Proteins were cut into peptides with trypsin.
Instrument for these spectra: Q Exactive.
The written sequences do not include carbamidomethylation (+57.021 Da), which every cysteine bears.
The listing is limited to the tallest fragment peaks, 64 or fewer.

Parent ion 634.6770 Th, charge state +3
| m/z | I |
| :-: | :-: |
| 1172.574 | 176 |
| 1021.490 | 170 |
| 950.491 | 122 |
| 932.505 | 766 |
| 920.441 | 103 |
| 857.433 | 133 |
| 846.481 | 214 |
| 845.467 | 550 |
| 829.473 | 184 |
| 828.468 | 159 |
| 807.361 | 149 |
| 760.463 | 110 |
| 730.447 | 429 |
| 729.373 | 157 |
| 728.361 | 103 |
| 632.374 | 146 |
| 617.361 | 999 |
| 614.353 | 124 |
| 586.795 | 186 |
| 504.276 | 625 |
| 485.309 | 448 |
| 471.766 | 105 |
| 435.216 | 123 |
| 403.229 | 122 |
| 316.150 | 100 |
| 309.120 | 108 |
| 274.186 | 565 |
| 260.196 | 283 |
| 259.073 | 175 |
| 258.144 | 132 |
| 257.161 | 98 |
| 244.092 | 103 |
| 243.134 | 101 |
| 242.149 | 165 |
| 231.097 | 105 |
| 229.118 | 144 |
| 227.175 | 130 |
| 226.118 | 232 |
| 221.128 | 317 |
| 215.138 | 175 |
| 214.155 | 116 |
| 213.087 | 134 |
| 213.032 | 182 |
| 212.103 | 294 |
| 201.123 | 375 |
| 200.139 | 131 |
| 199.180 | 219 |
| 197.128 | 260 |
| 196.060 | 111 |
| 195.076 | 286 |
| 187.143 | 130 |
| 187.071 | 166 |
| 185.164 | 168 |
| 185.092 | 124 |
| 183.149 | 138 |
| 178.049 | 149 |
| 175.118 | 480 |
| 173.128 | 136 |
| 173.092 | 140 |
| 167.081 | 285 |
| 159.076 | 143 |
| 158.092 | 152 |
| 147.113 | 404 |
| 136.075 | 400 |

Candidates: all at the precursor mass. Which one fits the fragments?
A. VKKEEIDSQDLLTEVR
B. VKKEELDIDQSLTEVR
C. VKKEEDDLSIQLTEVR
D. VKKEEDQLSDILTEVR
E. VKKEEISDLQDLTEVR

Answer: D
Compare the matched b and y ions: 11 for A, 7 for B, 8 for C, 14 for D and 7 for E.

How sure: very high
Peak assignments:
mz,ion
617.361,y_5
932.505,y_8
504.276,y_4
274.186,y_2
845.467,y_7
175.118,y_1
485.309,b_4
730.447,y_6
201.123,internal-LS
197.128,internal-LT-H2O
199.180,internal-IL-CO
586.795,b_10++
1172.574,b_10
215.138,internal-LT
242.149,internal-QL
729.373,b_6
158.092,y_1-NH3
229.118,internal-DI
173.128,internal-LS-CO
213.087,internal-TE-H2O
857.433,b_7
258.144,internal-KE
227.175,internal-IL
187.143,internal-LT-CO
614.353,b_5
403.229,y_3
214.155,internal-QL-CO
231.097,internal-TE
244.092,internal-DQ
316.150,internal-LSD
257.161,y_2-NH3